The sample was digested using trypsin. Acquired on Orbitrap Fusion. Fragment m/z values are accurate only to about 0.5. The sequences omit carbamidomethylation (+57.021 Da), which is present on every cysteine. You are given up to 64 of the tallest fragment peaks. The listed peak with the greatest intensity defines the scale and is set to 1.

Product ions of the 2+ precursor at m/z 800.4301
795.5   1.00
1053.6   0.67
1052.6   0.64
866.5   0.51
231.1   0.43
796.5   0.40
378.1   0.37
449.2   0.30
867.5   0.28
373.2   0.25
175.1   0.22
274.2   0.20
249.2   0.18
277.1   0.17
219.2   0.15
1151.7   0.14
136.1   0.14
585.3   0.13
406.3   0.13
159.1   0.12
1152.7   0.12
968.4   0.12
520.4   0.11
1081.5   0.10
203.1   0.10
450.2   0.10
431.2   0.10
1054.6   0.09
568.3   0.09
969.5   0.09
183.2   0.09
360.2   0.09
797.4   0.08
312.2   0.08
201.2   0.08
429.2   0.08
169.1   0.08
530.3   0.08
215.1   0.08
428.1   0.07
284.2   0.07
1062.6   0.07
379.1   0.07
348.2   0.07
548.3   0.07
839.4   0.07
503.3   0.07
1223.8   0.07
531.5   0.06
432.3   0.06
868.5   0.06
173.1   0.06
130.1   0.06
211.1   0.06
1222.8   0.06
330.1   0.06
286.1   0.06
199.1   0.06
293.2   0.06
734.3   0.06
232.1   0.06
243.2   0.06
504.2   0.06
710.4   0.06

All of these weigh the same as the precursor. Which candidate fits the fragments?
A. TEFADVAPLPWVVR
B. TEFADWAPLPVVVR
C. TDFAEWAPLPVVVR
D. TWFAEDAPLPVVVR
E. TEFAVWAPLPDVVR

Chosen: E (TEFAVWAPLPDVVR). For the b and y ions, the match counts are 10 for A, 8 for B, 3 for C, 4 for D and 14 for E.

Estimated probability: 0.99
Fragment assignments: 159.1 (imm(W)), 175.1 (y1), 203.1 (a2), 231.1 (b2), 274.2 (y2), 360.2 (b3-H2O), 373.2 (y3), 378.1 (b3), 379.1 (b3 M+1), 431.2 (b4-H2O), 449.2 (b4), 450.2 (b4 M+1), 520.4 (a5), 530.3 (b5-H2O), 548.3 (b5), 568.3 (y5-NH3), 585.3 (y5), 734.3 (b6), 795.5 (y7), 796.5 (y7 M+1), 866.5 (y8), 867.5 (y8 M+1), 1052.6 (y9), 1151.7 (y10), 1152.7 (y10 M+1), 1222.8 (y11)